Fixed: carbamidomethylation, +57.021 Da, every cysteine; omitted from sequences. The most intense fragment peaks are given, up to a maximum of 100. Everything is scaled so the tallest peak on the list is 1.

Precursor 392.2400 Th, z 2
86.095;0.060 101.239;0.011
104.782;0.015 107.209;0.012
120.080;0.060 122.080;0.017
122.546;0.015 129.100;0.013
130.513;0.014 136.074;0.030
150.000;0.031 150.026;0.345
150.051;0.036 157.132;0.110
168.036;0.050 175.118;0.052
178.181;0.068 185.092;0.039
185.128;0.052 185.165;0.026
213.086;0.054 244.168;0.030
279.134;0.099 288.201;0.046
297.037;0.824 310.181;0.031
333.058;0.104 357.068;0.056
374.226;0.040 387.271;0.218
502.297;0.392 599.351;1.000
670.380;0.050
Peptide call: LAPDVLR (confident)
Molecular formula: C35H62N10O10; Error: +0.5 ppm; Cleavages seen: 6 of 6; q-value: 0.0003
Marked peaks:
175.12  y(1)
288.20  y(2)
387.27  y(3)
502.30  y(4)
599.35  y(5)
670.38  y(6)
185.13  b(2)
157.13  a(2)
185.09  int(PD-28)
213.09  int(PD)
86.10  immonium L/I

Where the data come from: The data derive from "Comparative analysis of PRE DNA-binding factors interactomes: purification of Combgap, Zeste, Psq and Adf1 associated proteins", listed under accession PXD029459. The sample originates from Drosophila melanogaster. Sample conditions: strain: S2 cells; material: nuclear extract; extract: immunoprecipitation eluate. Digest: trypsin. Data acquired on Orbitrap Fusion Lumos.